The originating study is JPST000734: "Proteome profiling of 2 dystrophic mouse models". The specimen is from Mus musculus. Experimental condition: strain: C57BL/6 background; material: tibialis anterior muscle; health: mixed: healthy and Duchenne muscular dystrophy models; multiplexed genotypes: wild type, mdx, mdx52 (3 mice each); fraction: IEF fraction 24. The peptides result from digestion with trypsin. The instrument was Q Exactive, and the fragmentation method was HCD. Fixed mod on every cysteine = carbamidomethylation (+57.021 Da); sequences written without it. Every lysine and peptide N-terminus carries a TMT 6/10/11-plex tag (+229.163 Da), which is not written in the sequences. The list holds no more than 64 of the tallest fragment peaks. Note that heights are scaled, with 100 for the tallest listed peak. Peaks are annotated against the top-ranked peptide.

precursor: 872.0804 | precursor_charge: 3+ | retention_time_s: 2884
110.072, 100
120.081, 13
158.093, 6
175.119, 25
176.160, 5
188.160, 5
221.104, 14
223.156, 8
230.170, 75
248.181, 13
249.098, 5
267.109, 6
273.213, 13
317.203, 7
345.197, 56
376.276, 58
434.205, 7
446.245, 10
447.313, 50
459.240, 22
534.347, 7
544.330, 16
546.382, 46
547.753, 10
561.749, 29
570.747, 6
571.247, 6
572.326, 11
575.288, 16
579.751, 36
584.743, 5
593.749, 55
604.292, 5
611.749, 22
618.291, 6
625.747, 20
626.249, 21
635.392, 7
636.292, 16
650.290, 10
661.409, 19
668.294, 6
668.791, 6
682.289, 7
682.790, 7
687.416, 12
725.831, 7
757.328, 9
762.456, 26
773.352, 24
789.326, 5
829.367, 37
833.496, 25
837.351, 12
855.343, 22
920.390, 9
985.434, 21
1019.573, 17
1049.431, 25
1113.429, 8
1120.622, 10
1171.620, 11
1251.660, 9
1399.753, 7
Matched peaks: y1 +K at 376.28, y2 +A at 447.31, y3 +V at 546.38, y4 +D at 661.41, y5 +T at 762.46, y6 +A at 833.50, y7 +W at 1019.57, y8 +T at 1120.62, y9 +M at 1251.66, b1 +S at 317.20, b2 +E at 446.25, b3 +E at 575.29, b5 +M[Oxidation]D at 837.35, b7 +M[Oxidation]E at 1113.43, b8²⁺ +H at 625.75, b9²⁺ +I at 682.29, b5-CH4SO at 773.35, b6-CH4SO at 920.39, b7-CH4SO at 1049.43, b11-H2O²⁺ at 789.33, imm(H) at 110.07, intact tag at 230.17, b8²⁺ iso1 at 626.25, b9²⁺ iso1 at 682.79
Peptide call: SEEM[Oxidation]DM[Oxidation]EHIMTWATDVAK (confidence 0.99)
Chemical formula: C105[13C]8H178N24[15N]2O38S3
Explained intensity: 51%
Taxon: Mus musculus
Neutral mass: 2613.219 Da
Order not fixed by the main ion series: M4-D5, M6-E7